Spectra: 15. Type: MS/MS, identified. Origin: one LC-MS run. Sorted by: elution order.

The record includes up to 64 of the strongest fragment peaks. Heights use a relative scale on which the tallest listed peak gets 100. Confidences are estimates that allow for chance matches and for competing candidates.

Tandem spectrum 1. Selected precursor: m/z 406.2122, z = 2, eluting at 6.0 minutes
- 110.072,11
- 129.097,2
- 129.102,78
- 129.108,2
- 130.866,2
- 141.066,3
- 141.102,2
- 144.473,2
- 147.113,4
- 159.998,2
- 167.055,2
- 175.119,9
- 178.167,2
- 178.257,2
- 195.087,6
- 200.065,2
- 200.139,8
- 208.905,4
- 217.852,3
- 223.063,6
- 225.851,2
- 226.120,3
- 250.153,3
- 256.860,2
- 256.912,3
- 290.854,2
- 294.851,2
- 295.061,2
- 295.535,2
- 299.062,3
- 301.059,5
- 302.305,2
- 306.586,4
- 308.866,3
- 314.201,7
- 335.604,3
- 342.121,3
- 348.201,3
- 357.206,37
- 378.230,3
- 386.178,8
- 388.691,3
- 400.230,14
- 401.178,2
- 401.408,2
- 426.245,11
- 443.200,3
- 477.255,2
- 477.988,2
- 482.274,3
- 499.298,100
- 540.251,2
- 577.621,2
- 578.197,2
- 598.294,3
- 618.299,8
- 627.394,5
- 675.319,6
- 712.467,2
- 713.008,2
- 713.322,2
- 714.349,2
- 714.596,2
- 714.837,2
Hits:
1) GRGDGPPR	0.90
Fragment ions: y1+ (175.12), b4+ (386.18), y4+ (426.25), b5+ (443.20), b6+ (540.25), y6+ (598.29)

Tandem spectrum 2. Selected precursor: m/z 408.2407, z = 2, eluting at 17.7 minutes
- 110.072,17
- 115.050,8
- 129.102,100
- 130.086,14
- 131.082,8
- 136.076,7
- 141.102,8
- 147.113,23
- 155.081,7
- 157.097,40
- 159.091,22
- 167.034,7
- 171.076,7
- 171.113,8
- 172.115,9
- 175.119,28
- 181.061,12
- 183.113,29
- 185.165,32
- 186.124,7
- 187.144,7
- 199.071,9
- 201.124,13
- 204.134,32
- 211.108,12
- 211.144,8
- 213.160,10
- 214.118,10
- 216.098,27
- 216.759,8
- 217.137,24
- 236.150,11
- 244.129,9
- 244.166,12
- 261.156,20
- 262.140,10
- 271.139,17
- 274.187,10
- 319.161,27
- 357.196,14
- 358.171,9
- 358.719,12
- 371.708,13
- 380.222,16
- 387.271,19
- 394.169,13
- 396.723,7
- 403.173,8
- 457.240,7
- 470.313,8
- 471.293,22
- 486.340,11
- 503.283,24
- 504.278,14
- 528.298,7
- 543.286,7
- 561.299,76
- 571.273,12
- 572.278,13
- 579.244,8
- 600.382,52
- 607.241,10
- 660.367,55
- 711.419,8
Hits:
1) SQNVIVR	0.90
Fragment ions: y1+ (175.12), b2-NH3+ (199.07), b2+ (216.10), y2+ (274.19), y3+ (387.27), y4+ (486.34), y5+ (600.38), y6-NH3+ (711.42)

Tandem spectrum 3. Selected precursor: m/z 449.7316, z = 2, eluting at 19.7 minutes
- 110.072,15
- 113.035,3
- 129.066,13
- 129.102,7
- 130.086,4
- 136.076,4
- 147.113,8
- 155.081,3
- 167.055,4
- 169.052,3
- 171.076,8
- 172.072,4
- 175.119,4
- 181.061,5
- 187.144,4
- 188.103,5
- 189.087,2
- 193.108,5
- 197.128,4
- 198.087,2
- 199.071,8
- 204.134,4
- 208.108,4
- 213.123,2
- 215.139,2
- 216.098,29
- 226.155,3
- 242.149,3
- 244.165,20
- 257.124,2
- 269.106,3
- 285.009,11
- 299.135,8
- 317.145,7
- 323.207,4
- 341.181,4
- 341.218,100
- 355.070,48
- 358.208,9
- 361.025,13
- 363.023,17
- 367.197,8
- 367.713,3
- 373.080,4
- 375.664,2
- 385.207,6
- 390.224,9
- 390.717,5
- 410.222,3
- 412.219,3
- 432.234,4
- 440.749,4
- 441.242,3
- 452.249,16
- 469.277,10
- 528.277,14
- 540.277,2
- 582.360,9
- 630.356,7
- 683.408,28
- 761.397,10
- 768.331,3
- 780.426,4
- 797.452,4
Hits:
1) HMENVLR	0.85
Fragment ions: H immonium (110.07), y1+ (175.12), b2+ (269.11), y5+ (630.36), y6+ (761.40)
Apparently also in the isolation window: TNTIQPPK (2+), giving y1+ (147.11), b2+ (216.10), y2+ (244.17), b3+ (317.15), y3+ (341.22), y4+ (469.28), y5+ (582.36), y6+ (683.41), y7+ (797.45)

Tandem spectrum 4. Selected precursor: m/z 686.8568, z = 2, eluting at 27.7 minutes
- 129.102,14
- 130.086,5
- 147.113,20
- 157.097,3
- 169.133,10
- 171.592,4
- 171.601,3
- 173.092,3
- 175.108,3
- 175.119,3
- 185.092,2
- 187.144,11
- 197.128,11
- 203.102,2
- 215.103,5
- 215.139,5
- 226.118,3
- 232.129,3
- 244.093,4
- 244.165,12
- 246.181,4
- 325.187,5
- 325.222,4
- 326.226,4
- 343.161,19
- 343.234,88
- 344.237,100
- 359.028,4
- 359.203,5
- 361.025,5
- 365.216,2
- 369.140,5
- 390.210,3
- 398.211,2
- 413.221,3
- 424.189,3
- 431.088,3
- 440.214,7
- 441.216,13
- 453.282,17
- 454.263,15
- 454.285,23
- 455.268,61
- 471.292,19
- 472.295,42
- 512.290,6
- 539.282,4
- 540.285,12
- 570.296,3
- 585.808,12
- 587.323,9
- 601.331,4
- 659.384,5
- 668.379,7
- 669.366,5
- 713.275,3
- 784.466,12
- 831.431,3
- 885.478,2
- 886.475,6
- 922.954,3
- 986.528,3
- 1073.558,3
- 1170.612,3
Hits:
1) TTPSTSNGAQALPK	0.90
Fragment ions: y1-H2O+ (129.10), y1-NH3+ (130.09), y1+ (147.11), a2+ (175.11), b2-H2O+ (185.09), b2+ (203.10), y2+ (244.17), y12++ (585.81), y9+ (885.48), y10+ (986.53), y11+ (1073.56), y12+ (1170.61)

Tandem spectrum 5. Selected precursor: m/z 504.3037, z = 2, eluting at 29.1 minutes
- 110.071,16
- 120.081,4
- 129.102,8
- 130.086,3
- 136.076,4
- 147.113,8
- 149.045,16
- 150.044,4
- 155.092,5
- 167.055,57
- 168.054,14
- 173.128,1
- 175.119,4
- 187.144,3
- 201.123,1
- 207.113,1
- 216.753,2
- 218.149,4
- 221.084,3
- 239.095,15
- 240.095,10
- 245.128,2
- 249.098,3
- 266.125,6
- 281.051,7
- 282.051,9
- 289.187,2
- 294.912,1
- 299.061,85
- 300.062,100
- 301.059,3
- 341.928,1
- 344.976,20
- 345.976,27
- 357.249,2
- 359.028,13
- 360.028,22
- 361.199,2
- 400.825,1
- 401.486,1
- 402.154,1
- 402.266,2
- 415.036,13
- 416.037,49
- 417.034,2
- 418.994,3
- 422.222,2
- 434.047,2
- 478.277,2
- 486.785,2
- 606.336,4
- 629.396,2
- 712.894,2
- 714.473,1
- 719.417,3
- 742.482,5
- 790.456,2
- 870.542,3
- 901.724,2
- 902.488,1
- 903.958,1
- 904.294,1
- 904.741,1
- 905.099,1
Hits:
1) HQLVQLAAK	0.90
Fragment ions: H immonium (110.07), y1-H2O+ (129.10), y1-NH3+ (130.09), y1+ (147.11), y2-NH3+ (201.12), y2+ (218.15), b2-NH3+ (249.10), b2+ (266.13), y3+ (289.19), b3-H2O+ (361.20), y4+ (402.27), b4+ (478.28), b5+ (606.34), y6+ (629.40), b6+ (719.42), y7+ (742.48), b7+ (790.46), y8+ (870.54)

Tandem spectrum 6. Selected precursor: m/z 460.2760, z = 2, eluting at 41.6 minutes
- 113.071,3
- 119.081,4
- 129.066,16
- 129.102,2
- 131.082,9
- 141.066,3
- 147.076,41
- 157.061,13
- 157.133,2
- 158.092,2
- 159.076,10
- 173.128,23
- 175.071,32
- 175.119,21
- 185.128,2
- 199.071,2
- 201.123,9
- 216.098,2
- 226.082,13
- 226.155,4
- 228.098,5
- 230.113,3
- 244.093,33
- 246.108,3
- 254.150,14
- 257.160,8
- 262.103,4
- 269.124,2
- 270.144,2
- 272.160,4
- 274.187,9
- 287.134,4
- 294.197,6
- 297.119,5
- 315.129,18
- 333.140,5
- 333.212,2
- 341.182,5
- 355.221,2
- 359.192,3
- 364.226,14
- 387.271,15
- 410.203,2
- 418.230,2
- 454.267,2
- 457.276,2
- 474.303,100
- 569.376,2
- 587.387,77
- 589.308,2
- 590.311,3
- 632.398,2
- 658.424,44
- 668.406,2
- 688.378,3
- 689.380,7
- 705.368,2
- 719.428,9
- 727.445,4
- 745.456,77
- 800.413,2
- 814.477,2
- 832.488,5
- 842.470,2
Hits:
1) SLSTVVSVK	0.90
Fragment ions: y1-H2O+ (129.10), a2+ (173.13), b2+ (201.12), b3-H2O+ (270.14), y3+ (333.21), y6+ (632.40), y7+ (719.43)
Apparently also in the isolation window: SSSALSIVR (2+), giving b2+ (175.07), y1+ (175.12), b3+ (262.10), y2+ (274.19), b4+ (333.14), y3+ (387.27), y4+ (474.30), y5+ (587.39), y6+ (658.42), y7+ (745.46), y8+ (832.49)

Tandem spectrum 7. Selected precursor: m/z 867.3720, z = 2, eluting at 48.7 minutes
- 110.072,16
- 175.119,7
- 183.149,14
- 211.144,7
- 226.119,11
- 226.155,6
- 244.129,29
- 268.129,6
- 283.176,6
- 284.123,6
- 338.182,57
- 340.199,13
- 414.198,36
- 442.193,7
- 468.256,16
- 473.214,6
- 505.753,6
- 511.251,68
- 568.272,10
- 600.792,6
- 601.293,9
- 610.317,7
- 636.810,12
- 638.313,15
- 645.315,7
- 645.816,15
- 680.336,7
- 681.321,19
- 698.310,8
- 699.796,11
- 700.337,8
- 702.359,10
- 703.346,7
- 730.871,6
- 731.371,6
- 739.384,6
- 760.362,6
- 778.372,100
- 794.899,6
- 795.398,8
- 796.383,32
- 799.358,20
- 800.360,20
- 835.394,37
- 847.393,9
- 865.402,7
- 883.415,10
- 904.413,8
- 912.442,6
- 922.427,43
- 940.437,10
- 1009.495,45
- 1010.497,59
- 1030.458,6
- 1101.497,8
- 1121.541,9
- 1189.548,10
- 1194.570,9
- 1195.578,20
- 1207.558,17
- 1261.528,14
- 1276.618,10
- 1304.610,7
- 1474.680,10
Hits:
1) STFHC[+57.0215]ATNDYGFTGR	0.90
Fragment ions: H immonium (110.07), y1+ (175.12), b4+ (473.21), y12++ (699.80), y6+ (700.34), y9+ (1030.46), y10+ (1101.50), y11+ (1261.53)

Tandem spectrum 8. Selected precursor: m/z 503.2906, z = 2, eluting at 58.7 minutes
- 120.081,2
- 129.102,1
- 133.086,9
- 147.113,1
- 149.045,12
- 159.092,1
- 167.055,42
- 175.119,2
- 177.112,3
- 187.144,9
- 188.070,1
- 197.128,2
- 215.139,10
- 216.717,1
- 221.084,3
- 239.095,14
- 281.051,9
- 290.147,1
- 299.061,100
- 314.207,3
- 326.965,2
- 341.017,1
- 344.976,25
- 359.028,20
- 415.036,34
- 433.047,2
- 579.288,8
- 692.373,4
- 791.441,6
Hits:
1) TLVLPSGYR	0.90
Fragment ions: y1+ (175.12), a2+ (187.14), b2-H2O+ (197.13), b2+ (215.14), y5++ (290.15), b3+ (314.21), y5+ (579.29), y6+ (692.37), y7+ (791.44)

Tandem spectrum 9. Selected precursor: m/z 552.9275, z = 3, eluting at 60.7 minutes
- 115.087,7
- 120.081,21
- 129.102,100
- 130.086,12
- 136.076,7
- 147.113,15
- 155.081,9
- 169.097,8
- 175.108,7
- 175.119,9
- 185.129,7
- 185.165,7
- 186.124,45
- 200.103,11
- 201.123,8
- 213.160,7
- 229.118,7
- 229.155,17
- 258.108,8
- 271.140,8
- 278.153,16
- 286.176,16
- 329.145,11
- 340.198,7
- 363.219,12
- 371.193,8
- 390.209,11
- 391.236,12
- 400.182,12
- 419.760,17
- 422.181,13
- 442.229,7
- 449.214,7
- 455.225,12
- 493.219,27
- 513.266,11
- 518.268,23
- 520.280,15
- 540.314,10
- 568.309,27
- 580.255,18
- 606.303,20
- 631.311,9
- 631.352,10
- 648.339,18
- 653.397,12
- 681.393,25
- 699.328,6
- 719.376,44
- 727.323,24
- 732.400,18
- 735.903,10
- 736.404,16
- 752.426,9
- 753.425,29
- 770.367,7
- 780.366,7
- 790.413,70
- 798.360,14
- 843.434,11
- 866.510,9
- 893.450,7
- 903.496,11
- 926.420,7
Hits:
1) TTTSC[+57.0215]SLATQLASC[+57.0215]R	0.90
Fragment ions: a2+ (175.11), y1+ (175.12), y3+ (422.18), y4+ (493.22), y5+ (606.30)

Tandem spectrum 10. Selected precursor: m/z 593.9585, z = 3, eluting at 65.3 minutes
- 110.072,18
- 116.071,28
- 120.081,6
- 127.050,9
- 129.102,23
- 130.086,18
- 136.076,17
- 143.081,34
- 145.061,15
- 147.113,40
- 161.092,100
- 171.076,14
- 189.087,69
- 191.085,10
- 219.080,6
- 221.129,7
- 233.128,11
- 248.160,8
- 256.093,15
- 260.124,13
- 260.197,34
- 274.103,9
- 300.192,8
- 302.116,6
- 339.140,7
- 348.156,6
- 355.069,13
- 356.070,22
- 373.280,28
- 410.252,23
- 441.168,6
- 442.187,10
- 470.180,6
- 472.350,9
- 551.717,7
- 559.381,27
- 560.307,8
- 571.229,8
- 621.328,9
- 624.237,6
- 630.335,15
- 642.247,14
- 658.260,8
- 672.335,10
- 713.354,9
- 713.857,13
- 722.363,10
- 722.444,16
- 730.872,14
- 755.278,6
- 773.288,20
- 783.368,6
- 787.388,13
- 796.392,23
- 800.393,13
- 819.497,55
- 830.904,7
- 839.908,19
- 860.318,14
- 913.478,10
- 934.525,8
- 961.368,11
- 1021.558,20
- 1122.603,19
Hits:
1) TSMSNHTSDPYSVLLK	0.99
Fragment ions: H immonium (110.07), y1-H2O+ (129.10), y1-NH3+ (130.09), Y immonium (136.08), y1+ (147.11), a2+ (161.09), b2-H2O+ (171.08), b2+ (189.09), internal SM-CO (191.09), internal SM (219.08), y2+ (260.20), internal SVL (300.19), b3-H2O+ (302.12), internal SNH (339.14), internal PYS (348.16), y3+ (373.28), y7++ (410.25), internal MSNH (470.18), y4+ (472.35), y5+ (559.38), internal PYSVL (560.31), y11-H2O++ (621.33), y11++ (630.34), b6+ (658.26), y13-NH3++ (722.36), y6+ (722.44), y13++ (730.87), y14-H2O++ (787.39), y14++ (796.39), y7+ (819.50), y15-H2O++ (830.90), y15++ (839.91), y8+ (934.53), b9+ (961.37), y9+ (1021.56), y10+ (1122.60)

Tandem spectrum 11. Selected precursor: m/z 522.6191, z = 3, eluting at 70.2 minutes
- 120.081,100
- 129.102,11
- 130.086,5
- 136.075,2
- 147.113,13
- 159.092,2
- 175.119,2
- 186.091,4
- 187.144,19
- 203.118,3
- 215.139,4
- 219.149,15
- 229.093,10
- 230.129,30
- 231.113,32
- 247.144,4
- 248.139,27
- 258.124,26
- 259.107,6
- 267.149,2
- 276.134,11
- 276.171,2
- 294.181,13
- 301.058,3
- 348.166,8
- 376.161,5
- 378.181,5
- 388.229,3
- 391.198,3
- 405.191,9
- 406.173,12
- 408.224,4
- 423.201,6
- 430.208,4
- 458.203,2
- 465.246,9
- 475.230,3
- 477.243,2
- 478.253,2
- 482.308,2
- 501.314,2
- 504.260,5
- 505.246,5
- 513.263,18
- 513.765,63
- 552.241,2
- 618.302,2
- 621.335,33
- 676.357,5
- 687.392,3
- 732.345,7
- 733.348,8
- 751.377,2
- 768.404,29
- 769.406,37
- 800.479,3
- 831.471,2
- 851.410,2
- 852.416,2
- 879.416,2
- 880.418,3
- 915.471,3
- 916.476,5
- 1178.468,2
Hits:
1) TIPTSHEIWIAAAR	0.90
Fragment ions: W immonium (159.09), y1+ (175.12), a2+ (187.14), b2+ (215.14), b3-H2O+ (294.18), y4+ (388.23), y5+ (501.31), y12++ (676.36), y6+ (687.39), y7+ (800.48)
Apparently also in the isolation window: QFFVGGNFK (2+), giving y1+ (147.11), b2+ (276.13), y3+ (408.22), b3+ (423.20), y4+ (465.25), y6+ (621.34), y7+ (768.40), y8+ (915.47)

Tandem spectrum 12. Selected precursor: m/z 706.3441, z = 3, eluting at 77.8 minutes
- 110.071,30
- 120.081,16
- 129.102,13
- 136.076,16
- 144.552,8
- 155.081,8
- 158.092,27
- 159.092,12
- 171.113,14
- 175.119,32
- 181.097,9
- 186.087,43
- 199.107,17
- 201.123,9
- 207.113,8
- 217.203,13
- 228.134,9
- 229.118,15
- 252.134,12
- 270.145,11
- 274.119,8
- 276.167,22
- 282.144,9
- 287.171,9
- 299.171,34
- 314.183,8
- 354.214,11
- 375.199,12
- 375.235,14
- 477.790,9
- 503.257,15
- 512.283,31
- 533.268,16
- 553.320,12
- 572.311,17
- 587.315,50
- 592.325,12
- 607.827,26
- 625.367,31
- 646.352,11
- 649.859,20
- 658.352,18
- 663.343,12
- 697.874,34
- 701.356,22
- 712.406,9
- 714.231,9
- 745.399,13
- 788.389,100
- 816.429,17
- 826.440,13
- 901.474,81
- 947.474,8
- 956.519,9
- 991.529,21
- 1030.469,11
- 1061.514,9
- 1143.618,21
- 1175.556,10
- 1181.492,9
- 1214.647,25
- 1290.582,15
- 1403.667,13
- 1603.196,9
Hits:
1) NALAASWLDNNMAK[+114.0429]QAER	0.99
Fragment ions: a2+ (158.09), W immonium (159.09), y1+ (175.12), b2+ (186.09), y4++ (252.13), b3-NH3+ (282.14), b3+ (299.17), y3+ (375.20), y4+ (503.26), y5+ (745.40), y6+ (816.43), y7+ (947.47), y8+ (1061.51), y9+ (1175.56), y10+ (1290.58), y11+ (1403.67)

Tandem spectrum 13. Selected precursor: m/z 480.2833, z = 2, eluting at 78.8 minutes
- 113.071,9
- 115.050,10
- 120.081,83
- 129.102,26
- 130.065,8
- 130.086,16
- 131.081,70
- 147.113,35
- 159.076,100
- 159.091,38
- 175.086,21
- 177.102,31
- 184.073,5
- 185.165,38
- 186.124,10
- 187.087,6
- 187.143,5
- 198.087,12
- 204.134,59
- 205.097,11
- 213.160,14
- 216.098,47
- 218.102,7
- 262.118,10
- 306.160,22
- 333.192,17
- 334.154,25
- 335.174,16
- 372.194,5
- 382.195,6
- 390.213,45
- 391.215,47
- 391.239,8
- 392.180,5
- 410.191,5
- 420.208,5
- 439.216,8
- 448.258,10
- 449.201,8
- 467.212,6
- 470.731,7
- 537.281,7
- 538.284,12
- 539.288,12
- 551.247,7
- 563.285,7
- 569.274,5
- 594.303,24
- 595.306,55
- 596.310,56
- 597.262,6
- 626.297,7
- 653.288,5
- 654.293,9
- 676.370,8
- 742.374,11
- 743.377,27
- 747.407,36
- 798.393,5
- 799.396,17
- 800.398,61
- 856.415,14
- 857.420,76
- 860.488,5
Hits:
1) VLALDLGMK	0.90
Fragment ions: y1-H2O+ (129.10), y1-NH3+ (130.09), y1+ (147.11), a2+ (185.17), b2+ (213.16), y3+ (335.17), y4+ (448.26), y5+ (563.29), y6+ (676.37), y7+ (747.41), y8+ (860.49)
Apparently also in the isolation window: TGGFGFWGK (2+), giving b2+ (159.08), y2+ (204.13), b3+ (216.10), y3+ (390.21), y4+ (537.28), y5+ (594.30), y7+ (798.39)

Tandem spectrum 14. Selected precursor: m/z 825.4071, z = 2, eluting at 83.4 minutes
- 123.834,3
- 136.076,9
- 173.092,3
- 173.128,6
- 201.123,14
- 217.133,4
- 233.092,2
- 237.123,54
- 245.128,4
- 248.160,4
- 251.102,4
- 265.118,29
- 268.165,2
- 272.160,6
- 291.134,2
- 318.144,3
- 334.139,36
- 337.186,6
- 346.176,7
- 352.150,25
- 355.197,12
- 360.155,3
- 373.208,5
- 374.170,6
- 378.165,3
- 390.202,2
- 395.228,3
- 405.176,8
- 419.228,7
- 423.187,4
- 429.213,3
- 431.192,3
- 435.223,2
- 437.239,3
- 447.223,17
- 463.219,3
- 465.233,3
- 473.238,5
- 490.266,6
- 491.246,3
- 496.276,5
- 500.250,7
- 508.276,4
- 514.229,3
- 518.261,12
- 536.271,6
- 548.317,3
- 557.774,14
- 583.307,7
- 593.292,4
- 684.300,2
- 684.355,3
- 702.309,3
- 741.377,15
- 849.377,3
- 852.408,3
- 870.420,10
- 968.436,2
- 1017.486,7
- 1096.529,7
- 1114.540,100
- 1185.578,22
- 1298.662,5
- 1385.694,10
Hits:
1) TYSLAPFEGTSTFTK	0.99
Fragment ions: Y immonium (136.08), internal SL-CO (173.13), internal SL (201.12), internal PF-CO (217.13), internal YS-H2O (233.09), a2+ (237.12), internal PF (245.13), y2+ (248.16), internal YS (251.10), b2+ (265.12), internal SLA (272.16), b3-H2O+ (334.14), b3+ (352.15), internal PFE (374.17), y3+ (395.23), internal PFEG (431.19), internal YSLA (435.22), a4+ (437.24), b4-H2O+ (447.22), b4+ (465.23), y4+ (496.28), a5+ (508.28), b5-H2O+ (518.26), b5+ (536.27), y10++ (557.77), y5+ (583.31), y11++ (593.29), y6+ (684.36), y7+ (741.38), y8-H2O+ (852.41), y8+ (870.42), y9+ (1017.49), y10-H2O+ (1096.53), y10+ (1114.54), y11+ (1185.58), y12+ (1298.66), y13+ (1385.69)

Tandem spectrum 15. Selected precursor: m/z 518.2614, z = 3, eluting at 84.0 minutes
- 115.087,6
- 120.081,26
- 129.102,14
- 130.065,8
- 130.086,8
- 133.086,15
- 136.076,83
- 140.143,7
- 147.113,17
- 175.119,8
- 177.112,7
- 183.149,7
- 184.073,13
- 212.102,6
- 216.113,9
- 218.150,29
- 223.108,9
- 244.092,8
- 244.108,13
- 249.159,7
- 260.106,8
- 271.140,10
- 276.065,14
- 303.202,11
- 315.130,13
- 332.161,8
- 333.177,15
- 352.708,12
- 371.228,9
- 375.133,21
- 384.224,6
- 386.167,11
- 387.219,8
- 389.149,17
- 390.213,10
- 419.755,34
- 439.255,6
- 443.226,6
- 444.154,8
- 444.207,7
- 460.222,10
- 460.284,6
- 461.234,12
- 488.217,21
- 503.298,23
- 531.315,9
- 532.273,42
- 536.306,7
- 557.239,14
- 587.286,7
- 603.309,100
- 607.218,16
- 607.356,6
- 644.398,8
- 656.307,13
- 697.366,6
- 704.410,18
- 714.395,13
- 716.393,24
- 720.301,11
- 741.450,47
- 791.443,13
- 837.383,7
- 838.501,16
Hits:
1) VC[+57.0215]DLVSYIAAQDAK	0.99
Fragment ions: y1-H2O+ (129.10), y1-NH3+ (130.09), Y immonium (136.08), y1+ (147.11), y2+ (218.15), internal QD (244.09), b2+ (260.11), internal AAQ (271.14), internal C[+57.0215]D (276.07), internal AQD (315.13), y3+ (333.18), b3+ (375.13), internal IAAQ (384.22), internal AAQD (386.17), internal C[+57.0215]DL (389.15), y4-H2O+ (443.23), y4-NH3+ (444.21), a4+ (460.22), y4+ (461.23), b4+ (488.22), y5+ (532.27), b5+ (587.29), y6+ (603.31), b6-H2O+ (656.31), y7+ (716.39), b7+ (837.38)

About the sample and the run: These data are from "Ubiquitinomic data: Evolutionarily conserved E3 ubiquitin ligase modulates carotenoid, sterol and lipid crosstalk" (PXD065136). Organism of origin: Phaffia rhodozyma. For digestion, trypsin was used. These are HCD spectra acquired on Q Exactive HF-X.